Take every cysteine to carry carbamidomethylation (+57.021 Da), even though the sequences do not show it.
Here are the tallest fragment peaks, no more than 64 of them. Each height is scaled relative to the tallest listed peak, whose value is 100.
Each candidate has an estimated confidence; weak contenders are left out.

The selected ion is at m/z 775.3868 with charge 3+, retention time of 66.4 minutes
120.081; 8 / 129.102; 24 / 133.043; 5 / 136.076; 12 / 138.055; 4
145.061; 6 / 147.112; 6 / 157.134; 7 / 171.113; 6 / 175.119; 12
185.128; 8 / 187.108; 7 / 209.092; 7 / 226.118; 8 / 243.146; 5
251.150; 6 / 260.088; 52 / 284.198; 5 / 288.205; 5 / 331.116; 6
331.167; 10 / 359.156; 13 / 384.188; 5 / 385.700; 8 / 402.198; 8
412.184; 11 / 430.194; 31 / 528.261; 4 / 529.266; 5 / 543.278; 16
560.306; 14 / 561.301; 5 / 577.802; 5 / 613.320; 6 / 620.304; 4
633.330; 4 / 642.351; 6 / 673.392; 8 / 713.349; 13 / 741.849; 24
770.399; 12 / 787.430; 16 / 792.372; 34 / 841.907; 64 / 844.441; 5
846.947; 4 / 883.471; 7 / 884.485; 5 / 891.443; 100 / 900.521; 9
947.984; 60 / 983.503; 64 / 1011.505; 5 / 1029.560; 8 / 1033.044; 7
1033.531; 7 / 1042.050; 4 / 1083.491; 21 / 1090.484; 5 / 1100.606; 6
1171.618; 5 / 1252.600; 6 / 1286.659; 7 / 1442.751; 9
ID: SGDVAIVVTGWRPGSGYTNTMR [near certain]
Modified residues: none
Molecular formula: C100H158N30O32S
Theoretical neutral mass: 2323.1379 Da
Matched intensity: 67%
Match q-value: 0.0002
Precursor neutral mass: 2323.139 Da
Order not fixed by the main ion series: S1-G2, G10-W11, P13-G16, Y17-M21
Explained peaks: 175.119 is y1 | 1083.491 is y10 | 620.304 is y11^2+ | 741.849 is y13^2+ | 792.372 is y14^2+ | 841.907 is y15^2+ | 891.443 is y16^2+ | 947.984 is y17^2+ | 983.503 is y18^2+ | 1033.044 is y19^2+ | 145.061 is b2 | 260.088 is b3 | 359.156 is b4 | 430.194 is b5 | 543.278 is b6 | 642.351 is b7 | 770.399 is b16^2+ | 412.184 is b5-18 | 402.198 is a5 | 157.134 is internal AI-28 | 171.113 is internal VA | 185.128 is internal AI | 284.198 is internal VAI | 136.076 is imm. Y

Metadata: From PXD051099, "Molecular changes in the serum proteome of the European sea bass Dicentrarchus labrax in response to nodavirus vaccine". Sample: Dicentrarchus labrax. Recorded for this sample: material: blood serum. Protease: trypsin. MS/MS acquired on Orbitrap Exploris 480.